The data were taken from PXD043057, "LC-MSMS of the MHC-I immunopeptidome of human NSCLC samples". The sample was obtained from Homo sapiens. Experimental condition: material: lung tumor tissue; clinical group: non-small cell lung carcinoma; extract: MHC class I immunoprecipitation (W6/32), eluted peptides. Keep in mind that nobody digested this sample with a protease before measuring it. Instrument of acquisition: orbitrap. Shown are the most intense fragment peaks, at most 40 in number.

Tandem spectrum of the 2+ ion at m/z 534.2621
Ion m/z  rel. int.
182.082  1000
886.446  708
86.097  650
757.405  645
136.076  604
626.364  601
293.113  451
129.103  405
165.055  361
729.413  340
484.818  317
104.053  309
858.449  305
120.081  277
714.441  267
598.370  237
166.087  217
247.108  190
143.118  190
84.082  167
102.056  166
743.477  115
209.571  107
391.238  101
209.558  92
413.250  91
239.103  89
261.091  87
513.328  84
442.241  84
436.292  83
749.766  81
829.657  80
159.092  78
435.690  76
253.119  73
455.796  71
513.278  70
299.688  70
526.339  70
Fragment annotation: 182.082 -> y1; 442.241 -> b4; 513.278 -> b5; 626.364 -> b6; 757.405 -> b7; 886.446 -> b8; 293.113 -> y2-H2O; 143.118 -> a2; 598.370 -> a6; 729.413 -> a7; 858.449 -> a8; 261.091 -> internal ME; 86.097 -> imm. L/I; 102.056 -> imm. E; 104.053 -> imm. M; 136.076 -> imm. Y
Call: AVDRAIMEY
Est. probability: 0.99
Theoretical neutral mass: 1066.5117 Da
Cleavages seen: 5 of 8
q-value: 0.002
Protein: Phospholipid-transporting ATPase ABCA3 (ABCA3, Q99758)
Order taken from the database: A1-R4